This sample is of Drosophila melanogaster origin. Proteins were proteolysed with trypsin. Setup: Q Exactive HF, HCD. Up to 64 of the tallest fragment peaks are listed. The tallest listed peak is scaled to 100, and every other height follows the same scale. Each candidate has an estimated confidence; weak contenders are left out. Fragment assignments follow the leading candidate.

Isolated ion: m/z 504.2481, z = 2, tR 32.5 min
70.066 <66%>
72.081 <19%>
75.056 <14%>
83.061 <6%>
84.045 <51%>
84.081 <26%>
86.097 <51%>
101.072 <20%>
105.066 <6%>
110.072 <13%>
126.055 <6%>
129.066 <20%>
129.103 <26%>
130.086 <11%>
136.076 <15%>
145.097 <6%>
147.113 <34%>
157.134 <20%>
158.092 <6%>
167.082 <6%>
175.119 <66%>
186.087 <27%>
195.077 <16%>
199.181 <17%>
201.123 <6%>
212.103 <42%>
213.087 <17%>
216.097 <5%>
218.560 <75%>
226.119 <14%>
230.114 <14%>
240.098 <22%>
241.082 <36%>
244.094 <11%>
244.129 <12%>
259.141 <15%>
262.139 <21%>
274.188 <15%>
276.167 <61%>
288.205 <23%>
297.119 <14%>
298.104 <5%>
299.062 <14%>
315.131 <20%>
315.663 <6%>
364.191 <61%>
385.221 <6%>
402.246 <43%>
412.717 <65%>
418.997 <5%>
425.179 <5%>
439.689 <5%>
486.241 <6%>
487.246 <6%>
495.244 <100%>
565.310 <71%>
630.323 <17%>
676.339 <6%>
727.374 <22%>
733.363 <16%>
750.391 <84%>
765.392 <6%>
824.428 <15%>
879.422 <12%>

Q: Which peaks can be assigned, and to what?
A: 175.119 (y1), 288.205 (y2), 402.246 (y3), 565.310 (y4), 750.391 (y6), 315.131 (b3), 158.092 (y1-NH3), 385.221 (y3-NH3), 676.339 (y5-NH3), 733.363 (y6-NH3), 240.098 (b2-H2O), 241.082 (b2-NH3), 297.119 (b3-H2O), 298.104 (b3-NH3), 425.179 (b4-H2O), 101.072 (a1), 230.114 (a2), 495.244 (prec-H2O^2), 186.087 (internal GQ), 84.045 (imm(E-H2O)), 86.097 (imm(L/I)), 136.076 (imm(Y))

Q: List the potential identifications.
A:
  QEGQYNIR [99%]

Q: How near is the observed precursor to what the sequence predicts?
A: Theoretical m/z = 504.2489, thus error = -1.5 ppm.

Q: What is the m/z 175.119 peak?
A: The peak at m/z 175.119 is y1: the last residue (R), charge 1+.